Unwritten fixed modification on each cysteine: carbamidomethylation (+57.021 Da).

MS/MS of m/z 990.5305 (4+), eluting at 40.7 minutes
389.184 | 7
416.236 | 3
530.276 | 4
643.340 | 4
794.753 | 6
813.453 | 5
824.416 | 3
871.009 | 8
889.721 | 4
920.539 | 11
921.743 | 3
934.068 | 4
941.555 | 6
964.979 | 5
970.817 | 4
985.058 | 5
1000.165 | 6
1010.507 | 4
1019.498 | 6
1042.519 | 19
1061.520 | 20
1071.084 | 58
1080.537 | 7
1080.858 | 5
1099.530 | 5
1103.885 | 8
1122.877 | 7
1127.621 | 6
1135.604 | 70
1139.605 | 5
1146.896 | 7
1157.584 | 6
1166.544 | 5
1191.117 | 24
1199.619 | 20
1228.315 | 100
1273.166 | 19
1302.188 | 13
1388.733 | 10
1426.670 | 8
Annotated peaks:
mz,ion
1228.315,y34^3+
1135.604,y21^2+
1071.084,y20^2+
1191.117,y22-17^2+
1199.619,y22^2+
1273.166,y23^2+
920.539,y17^2+
871.009,y16^2+
941.555,y9
985.058,y18^2+
813.453,y8
530.276,y5
Potential peptides:
  YLPVNIKDIETAGFQEGDEVSLETLKQKGLINPSGR (prob. 0.90)
Modifications: none
Backbone bonds with an ion: 11 of 35
Neutral mass: 3958.093 Da
Order taken from the database: Y1-L2, P3-G13, G17-D18, S21-Q27, G29-I31, N32-R36

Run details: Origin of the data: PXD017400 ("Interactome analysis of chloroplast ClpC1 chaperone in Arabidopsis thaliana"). The specimen is from Arabidopsis thaliana. Sample details: material: rosette leaf, StrepTactin affinity eluate. Proteins were proteolysed with trypsin. These spectra were measured on Q Exactive.